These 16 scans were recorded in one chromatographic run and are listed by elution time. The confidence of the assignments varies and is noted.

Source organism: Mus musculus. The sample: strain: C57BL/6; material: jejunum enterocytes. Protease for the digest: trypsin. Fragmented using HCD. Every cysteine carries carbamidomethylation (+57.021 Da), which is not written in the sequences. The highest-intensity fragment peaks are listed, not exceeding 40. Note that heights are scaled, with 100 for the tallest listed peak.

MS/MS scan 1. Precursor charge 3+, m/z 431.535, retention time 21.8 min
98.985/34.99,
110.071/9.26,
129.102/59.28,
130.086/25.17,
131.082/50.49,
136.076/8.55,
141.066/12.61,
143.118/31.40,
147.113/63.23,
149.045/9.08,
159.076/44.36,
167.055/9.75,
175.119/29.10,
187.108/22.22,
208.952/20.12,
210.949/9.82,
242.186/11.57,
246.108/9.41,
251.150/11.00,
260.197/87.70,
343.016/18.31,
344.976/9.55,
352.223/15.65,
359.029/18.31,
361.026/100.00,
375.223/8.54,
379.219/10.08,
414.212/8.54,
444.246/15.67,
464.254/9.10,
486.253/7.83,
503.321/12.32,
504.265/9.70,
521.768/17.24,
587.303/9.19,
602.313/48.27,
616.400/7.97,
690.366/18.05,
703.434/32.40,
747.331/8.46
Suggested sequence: GEDSM[+15.9949]PESLRR
Estimated probability: 0.60
Other possibilities: SVASDDVEDLDK 0.05
Another sequence also explains some of the peaks.
Annotated peaks, assuming the first:
159.08,a2
175.12,y1
379.22,y6 2+

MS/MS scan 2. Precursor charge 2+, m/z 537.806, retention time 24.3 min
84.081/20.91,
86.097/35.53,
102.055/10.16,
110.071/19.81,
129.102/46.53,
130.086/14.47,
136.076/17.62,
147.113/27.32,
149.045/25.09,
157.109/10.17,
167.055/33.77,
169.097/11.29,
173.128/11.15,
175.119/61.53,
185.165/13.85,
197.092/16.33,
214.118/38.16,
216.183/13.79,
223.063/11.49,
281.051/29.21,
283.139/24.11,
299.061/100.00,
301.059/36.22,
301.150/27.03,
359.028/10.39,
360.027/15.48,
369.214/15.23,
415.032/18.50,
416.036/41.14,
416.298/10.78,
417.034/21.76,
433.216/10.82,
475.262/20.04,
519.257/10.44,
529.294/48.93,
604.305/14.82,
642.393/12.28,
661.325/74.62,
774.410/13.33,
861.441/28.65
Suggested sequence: RFEPEKLR
Estimated probability: 0.90
Mods: none; Monoisotopic mass: 1073.5982 Da
Annotated peaks:
175.12,y1
529.29,p-NH3 2+
86.10,immonium L/I
84.08,immonium K-NH3
642.39,y5
433.22,b3
416.30,y3
157.11,y1-H2O
102.06,immonium E

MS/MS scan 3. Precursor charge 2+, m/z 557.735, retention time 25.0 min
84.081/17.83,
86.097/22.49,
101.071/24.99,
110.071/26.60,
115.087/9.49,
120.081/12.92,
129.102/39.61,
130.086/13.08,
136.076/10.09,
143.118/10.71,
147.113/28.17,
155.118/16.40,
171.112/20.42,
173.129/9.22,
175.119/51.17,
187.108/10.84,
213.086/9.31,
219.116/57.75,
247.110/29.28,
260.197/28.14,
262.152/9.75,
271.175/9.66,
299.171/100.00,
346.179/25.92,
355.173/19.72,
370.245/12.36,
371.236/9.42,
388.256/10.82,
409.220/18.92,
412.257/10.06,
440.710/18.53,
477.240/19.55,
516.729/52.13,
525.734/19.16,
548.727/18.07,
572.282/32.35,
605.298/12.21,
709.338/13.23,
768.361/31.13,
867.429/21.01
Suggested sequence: EM[+15.9949]EHYFSR
Estimated probability: 0.99
Mods: oxidation on M2; Monoisotopic mass: 1113.4549 Da
Annotated peaks:
175.12,y1
572.28,y4
110.07,immonium H
355.17,y5 2+
525.73,p-CH4SO 2+
409.22,y3
548.73,p-H2O 2+
709.34,y5
120.08,immonium F
136.08,immonium Y
262.15,y2
213.09,b2-CH4SO
Likely interfering peptide: M[+15.9949]VVYQGGTSR/2 at m/z 557.27, with b2 247.11, b3 346.18, y5 477.24, y6 605.30, y7 768.36, y8 867.43

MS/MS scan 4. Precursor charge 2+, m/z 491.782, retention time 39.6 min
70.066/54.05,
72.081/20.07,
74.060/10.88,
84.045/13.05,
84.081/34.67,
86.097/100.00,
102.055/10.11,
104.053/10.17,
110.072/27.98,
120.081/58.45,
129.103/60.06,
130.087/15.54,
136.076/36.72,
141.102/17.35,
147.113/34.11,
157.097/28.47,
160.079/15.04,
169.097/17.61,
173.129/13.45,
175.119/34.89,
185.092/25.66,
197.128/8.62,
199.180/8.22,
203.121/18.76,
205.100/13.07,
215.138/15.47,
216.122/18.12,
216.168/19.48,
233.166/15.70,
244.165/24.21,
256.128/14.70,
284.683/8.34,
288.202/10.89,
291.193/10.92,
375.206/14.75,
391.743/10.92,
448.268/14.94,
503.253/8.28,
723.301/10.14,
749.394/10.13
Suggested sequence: SPALEIQPK
Estimated probability: 0.98
Mods: none; Monoisotopic mass: 981.5495 Da
Annotated peaks:
86.10,immonium L/I
129.10,y1-H2O
70.07,immonium P
84.08,immonium K-NH3
147.11,y1
157.10,a2
185.09,b2
244.17,y2
130.09,y1-NH3
448.27,y8 2+
256.13,b3
84.05,immonium E-H2O
102.06,immonium E

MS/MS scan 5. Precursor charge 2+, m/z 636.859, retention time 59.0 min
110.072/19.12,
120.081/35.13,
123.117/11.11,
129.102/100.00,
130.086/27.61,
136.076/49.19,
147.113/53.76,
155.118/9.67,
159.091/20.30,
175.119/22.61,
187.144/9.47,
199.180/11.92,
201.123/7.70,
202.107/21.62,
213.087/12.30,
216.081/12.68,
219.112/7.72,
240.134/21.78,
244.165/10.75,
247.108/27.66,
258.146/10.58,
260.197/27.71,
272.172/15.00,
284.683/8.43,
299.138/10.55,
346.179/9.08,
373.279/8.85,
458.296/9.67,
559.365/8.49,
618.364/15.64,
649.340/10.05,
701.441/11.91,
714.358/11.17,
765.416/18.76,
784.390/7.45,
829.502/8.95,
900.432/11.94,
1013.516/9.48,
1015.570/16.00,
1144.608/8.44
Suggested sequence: KEWQAAWLLK
Estimated probability: 0.99
Mods: none; Monoisotopic mass: 1271.7026 Da
Annotated peaks:
129.10,y1-H2O
147.11,y1
260.20,y2
130.09,y1-NH3
240.13,b2-H2O
159.09,immonium W
1015.57,y8
900.43,b7
701.44,y6
714.36,b6
258.15,b2
1013.52,b8
829.50,y7
373.28,y3
559.37,y4
1144.61,y9

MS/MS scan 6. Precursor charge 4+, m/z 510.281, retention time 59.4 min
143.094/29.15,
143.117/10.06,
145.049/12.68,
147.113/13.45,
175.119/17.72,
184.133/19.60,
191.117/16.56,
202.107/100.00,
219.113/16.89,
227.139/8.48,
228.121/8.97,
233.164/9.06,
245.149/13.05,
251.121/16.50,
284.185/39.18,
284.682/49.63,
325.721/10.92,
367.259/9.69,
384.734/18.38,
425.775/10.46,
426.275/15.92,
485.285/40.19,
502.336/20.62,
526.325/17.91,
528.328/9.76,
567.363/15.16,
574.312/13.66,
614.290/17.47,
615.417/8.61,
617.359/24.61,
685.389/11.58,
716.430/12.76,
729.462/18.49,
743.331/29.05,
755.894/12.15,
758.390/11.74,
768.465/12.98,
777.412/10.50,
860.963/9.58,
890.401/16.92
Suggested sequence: FAVPLHVDKDAEVGSNLVK
Estimated probability: 0.90
Mods: none; Monoisotopic mass: 2037.0895 Da
Annotated peaks:
617.36,y6
219.11,b2
191.12,a2
574.31,y16 3+
147.11,y1
716.43,y7
755.89,y14 2+
860.96,y16 2+

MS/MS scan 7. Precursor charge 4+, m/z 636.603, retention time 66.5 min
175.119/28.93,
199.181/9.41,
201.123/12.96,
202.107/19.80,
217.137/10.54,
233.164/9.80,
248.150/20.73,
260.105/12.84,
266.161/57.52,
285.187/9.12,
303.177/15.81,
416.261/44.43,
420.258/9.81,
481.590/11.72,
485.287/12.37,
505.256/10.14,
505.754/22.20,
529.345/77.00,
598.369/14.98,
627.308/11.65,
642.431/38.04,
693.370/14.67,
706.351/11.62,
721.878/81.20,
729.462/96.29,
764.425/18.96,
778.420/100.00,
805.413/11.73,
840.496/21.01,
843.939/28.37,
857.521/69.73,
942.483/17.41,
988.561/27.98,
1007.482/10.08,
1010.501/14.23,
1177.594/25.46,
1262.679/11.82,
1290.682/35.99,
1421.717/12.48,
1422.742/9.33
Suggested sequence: HKPDLDQRPANLGLMQSLLLQR
Estimated probability: 0.99
Mods: none; Monoisotopic mass: 2542.3802 Da
Annotated peaks:
778.42,b14 2+
729.46,y6
721.88,b13 2+
529.35,y4
857.52,y7
266.16,b2
416.26,y3
642.43,y5
175.12,y1
843.94,b15 2+
988.56,y8
840.50,y7-NH3
248.15,b2-H2O
942.48,b17-H2O 2+
303.18,y2
693.37,b12 2+
201.12,internal SL
260.11,internal MQ
481.59,b13 3+
706.35,b6
420.26,y7-H2O 2+

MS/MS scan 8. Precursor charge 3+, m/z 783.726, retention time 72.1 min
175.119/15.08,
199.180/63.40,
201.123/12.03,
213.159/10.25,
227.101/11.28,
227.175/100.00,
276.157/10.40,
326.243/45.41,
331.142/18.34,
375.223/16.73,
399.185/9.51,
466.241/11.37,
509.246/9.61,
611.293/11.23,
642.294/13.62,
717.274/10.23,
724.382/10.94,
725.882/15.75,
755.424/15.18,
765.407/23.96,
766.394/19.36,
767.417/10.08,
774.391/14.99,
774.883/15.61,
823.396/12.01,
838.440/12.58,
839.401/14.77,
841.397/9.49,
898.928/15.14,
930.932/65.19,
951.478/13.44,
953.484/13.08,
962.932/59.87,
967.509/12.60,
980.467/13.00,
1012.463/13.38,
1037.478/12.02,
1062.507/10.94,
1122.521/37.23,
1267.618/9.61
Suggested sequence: LLVVPM[+15.9949]DGSHWFTM[+15.9949]QTVVEK
Estimated probability: 0.90
Mods: oxidation on M6 and oxidation on M14; Monoisotopic mass: 2348.1545 Da
Annotated peaks:
227.18,b2
930.93,y16-CH4SO 2+
199.18,a2
962.93,y16 2+
326.24,b3
375.22,y3
951.48,y8
1012.46,y17 2+
980.47,y17-CH4SO 2+
201.12,internal TV
276.16,y2
213.16,internal LV

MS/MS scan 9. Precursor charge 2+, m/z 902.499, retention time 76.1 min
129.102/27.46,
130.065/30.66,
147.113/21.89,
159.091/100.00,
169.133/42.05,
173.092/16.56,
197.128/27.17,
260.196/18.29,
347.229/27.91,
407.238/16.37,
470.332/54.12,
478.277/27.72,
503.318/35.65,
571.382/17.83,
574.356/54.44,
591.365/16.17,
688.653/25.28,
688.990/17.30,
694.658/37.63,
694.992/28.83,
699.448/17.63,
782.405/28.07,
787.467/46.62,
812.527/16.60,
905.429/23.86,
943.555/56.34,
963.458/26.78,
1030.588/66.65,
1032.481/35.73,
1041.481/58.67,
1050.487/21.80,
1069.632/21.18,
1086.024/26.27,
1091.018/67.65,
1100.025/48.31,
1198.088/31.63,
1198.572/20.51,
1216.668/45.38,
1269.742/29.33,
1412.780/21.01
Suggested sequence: TAQSFSLQEIQTPIIK
Estimated probability: 0.99
Mods: none; Monoisotopic mass: 1802.9778 Da
Annotated peaks:
470.33,y4
1269.74,y11
129.10,y1-H2O
147.11,y1
1069.63,y9
260.20,y2
571.38,y5
699.45,y6
812.53,y7
173.09,b2
Likely interfering peptide: LGVHALSCHGWVLGEHGDSSVPVWSGVNVAGVSLK/4 at m/z 903.46, with y3 347.23, b4 407.24, b5 478.28, y5 503.32, y6 574.36, b6 591.37, y8 787.47, y10 943.56, y11 1030.59, y12 1216.67

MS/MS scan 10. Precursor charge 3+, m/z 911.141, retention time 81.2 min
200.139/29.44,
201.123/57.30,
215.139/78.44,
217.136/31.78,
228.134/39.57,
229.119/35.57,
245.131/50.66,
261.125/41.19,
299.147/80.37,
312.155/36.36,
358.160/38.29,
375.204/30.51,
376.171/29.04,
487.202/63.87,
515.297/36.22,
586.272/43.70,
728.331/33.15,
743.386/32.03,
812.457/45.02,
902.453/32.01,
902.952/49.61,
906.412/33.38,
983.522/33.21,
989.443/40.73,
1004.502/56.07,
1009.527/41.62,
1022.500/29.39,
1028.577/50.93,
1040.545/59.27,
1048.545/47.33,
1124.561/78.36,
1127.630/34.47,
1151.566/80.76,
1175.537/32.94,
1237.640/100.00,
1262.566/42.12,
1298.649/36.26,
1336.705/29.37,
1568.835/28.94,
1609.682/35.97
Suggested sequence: IM[+15.9949]MFIGGPATQGPGMVVGDELKTPIR
Estimated probability: 0.30
Other possibilities: IMM[+15.9949]FIGGPATQGPGMVVGDELKTPIR 0.25; IMMFIGGPATQGPGM[+15.9949]VVGDELKTPIR 0.05
The doubt is over which residue is modified.
Annotated peaks, assuming the first:
1040.55,y21 2+
1028.58,y9
261.13,b2
1127.63,y10
983.52,y19 2+
1568.84,y15

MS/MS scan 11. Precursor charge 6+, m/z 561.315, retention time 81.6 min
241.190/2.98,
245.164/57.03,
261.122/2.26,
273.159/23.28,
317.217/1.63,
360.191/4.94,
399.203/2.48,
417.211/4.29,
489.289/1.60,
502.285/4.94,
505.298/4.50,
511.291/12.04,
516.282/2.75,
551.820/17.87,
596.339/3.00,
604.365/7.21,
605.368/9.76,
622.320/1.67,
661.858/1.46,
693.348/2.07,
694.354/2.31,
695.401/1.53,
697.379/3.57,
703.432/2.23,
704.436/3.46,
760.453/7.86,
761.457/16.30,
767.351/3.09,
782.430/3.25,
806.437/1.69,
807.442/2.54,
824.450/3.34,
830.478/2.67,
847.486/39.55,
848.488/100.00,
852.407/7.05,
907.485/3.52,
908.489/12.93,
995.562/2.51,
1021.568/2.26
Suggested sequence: KPLQEVEIAAITHGALQGLAYLHFHSLIHR
Estimated probability: 0.60
Annotated peaks:
697.38,y11 2+
824.45,b7
782.43,y13 2+
596.34,b5
806.44,b7-H2O
695.40,b6
661.86,y10 2+

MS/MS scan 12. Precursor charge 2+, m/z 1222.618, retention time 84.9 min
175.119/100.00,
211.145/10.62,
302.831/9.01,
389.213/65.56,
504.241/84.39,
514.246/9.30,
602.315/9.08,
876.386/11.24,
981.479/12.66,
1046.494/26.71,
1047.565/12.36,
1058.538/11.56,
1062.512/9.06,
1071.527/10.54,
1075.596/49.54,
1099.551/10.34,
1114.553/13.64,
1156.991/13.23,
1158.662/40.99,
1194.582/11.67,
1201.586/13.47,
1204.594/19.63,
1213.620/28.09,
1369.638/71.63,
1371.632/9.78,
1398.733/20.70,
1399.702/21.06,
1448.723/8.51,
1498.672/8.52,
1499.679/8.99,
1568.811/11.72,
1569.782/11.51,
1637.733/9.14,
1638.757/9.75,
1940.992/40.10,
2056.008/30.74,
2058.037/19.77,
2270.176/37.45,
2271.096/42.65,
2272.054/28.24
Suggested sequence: GVFPLLYREPPEAVWADDVDR
Estimated probability: 0.90
Mods: none; Monoisotopic mass: 2443.2172 Da
Annotated peaks:
175.12,y1
504.24,y4
1369.64,y12
389.21,y3
1075.60,b9
2271.10,y19-NH3
1940.99,b17
2056.01,b18
1213.62,p-H2O 2+
1046.49,y9
1398.73,b12
876.39,y7
211.15,internal PL
1637.73,y14-NH3
1062.51,y18-NH3 2+
1499.68,y13 isotope
1498.67,y13

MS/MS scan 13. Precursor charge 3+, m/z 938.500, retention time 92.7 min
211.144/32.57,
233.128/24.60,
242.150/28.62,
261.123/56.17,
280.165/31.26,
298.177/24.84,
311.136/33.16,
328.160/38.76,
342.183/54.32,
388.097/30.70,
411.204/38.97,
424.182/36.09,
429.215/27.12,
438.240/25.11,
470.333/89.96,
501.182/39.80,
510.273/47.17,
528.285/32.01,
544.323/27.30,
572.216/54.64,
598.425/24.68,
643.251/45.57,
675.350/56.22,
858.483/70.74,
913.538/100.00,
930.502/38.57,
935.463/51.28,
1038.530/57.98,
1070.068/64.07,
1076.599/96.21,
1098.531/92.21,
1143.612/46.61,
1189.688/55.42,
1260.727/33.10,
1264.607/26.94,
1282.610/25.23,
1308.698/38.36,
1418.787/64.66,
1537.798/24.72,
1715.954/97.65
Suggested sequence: MPLSVFPYYPSLGTALYGEEKPLIK
Estimated probability: 0.90
Other possibilities: PMLSVFPYYPSLGTALYGEEKPLIK 0.05
The order of two neighbouring residues is in doubt.
Mods: none; Monoisotopic mass: 2812.4761 Da
Annotated peaks, assuming the first:
913.54,y8
1715.95,y16
1076.60,y9
1098.53,b9
470.33,y4
858.48,y16 2+
1418.79,y13
1070.07,y19 2+
675.35,b6
261.12,internal PY
1189.69,y10
342.18,b3
935.46,b8
510.27,b5-H2O
1143.61,y20 2+
411.20,b4-H2O
1260.73,y11
211.14,internal PL
528.29,b5
280.17,internal PLS-H2O
429.22,b4
1264.61,b11-H2O
1282.61,b11
298.18,internal PLS
598.43,y5
233.13,internal PY-CO

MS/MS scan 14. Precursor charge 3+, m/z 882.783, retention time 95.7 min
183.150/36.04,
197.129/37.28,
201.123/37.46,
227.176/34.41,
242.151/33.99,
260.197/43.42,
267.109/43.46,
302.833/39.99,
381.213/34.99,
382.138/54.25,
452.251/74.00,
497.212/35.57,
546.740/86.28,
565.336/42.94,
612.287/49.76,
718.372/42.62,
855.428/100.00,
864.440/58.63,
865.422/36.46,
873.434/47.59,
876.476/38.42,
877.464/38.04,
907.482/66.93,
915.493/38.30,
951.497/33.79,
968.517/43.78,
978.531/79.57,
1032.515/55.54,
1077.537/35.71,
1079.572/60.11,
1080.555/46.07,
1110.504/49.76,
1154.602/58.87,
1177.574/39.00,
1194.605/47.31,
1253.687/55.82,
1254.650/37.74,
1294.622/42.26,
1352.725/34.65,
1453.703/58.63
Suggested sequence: HEDPSAWSTVLAVVWLHANGTDLK
Estimated probability: 0.90
Mods: none; Monoisotopic mass: 2645.3238 Da
Annotated peaks:
855.43,y8
546.74,b10-H2O 2+
1154.60,y10
1253.69,y11
382.14,b3
612.29,b11 2+
1110.50,b10
968.52,y9
267.11,b2
260.20,y2
718.37,y7
1294.62,b12
201.12,internal TV
1077.54,b20-NH3 2+
497.21,b9-H2O 2+
1352.73,y12
951.50,y9-NH3

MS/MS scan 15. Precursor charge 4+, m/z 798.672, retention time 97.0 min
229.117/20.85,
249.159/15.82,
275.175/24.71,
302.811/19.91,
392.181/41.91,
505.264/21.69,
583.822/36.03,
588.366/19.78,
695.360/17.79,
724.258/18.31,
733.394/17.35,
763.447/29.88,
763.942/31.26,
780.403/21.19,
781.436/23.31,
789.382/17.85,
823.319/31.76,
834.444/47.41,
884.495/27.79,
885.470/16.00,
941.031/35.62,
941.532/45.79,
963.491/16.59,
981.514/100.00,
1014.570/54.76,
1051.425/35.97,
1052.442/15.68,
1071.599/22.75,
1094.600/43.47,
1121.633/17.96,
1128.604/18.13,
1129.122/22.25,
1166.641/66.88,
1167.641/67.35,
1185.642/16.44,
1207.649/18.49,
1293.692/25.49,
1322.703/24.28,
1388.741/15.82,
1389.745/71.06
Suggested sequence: ISSCM[+15.9949]EVLDLFLNQPHAVLSSFVLAEKK
Estimated probability: 0.90
Mods: oxidation on M5; Monoisotopic mass: 3190.6406 Da
Annotated peaks:
1014.57,y18 2+
941.53,y17 2+ isotope
1051.43,b9
941.03,y17 2+
823.32,b7
763.45,y14 2+
884.50,y16 2+
588.37,y5
724.26,b6
1128.60,y20 2+
1121.63,y10

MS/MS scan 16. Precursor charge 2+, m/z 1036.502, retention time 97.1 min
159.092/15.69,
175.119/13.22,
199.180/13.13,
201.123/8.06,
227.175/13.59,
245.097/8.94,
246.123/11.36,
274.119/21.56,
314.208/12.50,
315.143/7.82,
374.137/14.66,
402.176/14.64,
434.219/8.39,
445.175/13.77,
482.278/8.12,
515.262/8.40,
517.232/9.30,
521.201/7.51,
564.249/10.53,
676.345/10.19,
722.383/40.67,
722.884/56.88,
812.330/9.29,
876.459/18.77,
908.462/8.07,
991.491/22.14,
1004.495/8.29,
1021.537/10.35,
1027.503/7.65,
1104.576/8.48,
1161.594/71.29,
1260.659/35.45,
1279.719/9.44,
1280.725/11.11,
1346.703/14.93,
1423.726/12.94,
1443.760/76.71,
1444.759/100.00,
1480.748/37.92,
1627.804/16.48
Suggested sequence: APM[+15.9949]EFGYVGIDSILEQMR
Estimated probability: 0.90
Mods: oxidation on M3; Monoisotopic mass: 2070.9754 Da
Annotated peaks:
1161.59,y10
1480.75,y13
1260.66,y11
991.49,y8
876.46,y7
1627.80,y14
374.14,internal PM[+15.9949]E
445.18,b4
175.12,y1
1423.73,y12
314.21,internal SIL
676.35,y5
812.33,b7
1104.58,y9
434.22,y3
1004.50,p-CH4SO 2+
1027.50,p-H2O 2+